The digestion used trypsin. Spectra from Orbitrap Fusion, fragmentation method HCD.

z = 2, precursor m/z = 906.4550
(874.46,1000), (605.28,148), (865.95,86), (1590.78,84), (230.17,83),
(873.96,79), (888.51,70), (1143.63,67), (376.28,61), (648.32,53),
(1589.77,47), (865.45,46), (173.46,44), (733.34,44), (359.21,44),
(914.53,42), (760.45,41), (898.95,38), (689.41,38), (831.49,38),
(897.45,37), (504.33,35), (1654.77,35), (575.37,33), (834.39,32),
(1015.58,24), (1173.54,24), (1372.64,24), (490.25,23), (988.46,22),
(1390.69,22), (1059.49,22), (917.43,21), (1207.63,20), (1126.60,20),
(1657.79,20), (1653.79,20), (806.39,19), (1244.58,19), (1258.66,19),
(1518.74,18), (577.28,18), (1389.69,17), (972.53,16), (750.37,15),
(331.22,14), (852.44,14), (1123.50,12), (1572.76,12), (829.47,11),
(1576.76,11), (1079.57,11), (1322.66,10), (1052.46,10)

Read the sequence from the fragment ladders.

Precursor: m/z 906.4550; charge: 2+; neutral mass: 1810.895 Da.

Take water plus a proton (19.018) as the start and read the y series from the C-terminus:
y1 376.28: +357.26 = K(+229.16)
y2 504.33: +128.05 = Q
y3 575.37: +71.04 = A
y4 689.41: +114.04 = N
y5 760.45: +71.04 = A
y6 831.49: +71.04 = A
y8 1079.57: +248.08 = a gap (could be M(+15.99) + T, in either order)
y9 1207.63: +128.06 = Q
y10 1322.66: +115.03 = D
What remains between the final y ion and the whole peptide (MH+)? 489.24 = a gap (could be E + M, after taking off the terminal +229.16, in either order)

We read the b series from the N-terminus, starting from a proton (1.007):
b1 359.21: +358.20 = E with the terminal +229.16
b2 490.25: +131.04 = M
b3 605.28: +115.03 = D
b4 733.34: +128.06 = Q
b5 834.39: +101.05 = T
b7 1052.46: +218.07 = a gap (could be A + M(+15.99), or M + S, in either order)
b8 1123.50: +71.04 = A

Across the two ladders, b 834.39 to the complement of y 831.49: 147.03 = M(+15.99)

Peptide match [TMT6plex]-EMDQTM[Oxidation]AANAQK[TMT6plex]; calc. mass 1810.896 Da.

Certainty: 99%
Peak identities: 874.46 p-64^2+, 605.28 b3, 230.17 intact tag, 1143.63 y9-64, 376.28 y1, 733.34 b4, 359.21 b1, 914.53 y7-64, 760.45 y5, 689.41 y4, 831.49 y6, 897.45 p-18^2+, 504.33 y2, 575.37 y3, 834.39 b5, 1015.58 y8-64, 1173.54 b9-64, 1372.64 b11-64, 490.25 b2, 988.46 b7-64, 1390.69 y11-64 13C, 1059.49 b8-64, 917.43 b6-64, 1207.63 y9, 806.39 a5, 1244.58 b10-64, 1258.66 y10-64, 577.28 a3, 1389.69 y11-64, 331.22 a1, 1123.50 b8, 1079.57 y8, 1322.66 y10, 1052.46 b7